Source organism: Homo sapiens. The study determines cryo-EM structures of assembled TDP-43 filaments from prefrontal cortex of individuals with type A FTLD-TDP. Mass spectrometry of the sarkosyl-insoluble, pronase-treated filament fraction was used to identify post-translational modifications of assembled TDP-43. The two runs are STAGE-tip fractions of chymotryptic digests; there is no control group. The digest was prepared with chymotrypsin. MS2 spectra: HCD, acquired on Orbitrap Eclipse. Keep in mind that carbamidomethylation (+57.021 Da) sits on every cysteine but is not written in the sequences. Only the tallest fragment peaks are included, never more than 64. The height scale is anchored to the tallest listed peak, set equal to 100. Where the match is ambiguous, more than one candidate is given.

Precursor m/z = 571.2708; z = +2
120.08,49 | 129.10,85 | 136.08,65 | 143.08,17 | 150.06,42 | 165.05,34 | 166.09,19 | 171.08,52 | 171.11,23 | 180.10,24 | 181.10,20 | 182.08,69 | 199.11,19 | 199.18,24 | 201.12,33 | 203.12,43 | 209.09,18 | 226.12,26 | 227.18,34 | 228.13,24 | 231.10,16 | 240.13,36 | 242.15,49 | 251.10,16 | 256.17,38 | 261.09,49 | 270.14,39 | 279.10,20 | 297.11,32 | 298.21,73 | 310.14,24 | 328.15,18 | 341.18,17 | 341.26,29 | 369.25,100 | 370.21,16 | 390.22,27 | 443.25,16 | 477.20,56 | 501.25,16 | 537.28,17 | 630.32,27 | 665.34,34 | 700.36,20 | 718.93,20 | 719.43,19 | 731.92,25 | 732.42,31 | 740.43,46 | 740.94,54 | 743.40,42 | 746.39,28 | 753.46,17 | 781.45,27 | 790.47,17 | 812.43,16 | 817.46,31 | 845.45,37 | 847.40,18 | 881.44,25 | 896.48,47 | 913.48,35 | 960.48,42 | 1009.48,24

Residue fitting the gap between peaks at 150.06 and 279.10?
Gap: 129.04 | Match: glutamate (E) | Residue mass: 129.04

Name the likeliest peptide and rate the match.
NKFFQPTEM
Probability correct: 0.99

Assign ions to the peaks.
{"imm F": 120.08, "y1": 150.06, "b2-NH3": 226.12, "y2-H2O": 261.09, "y2": 279.10, "b3": 390.22, "y4": 477.20, "b4": 537.28, "b5": 665.34, "y8-H2O": 1009.48}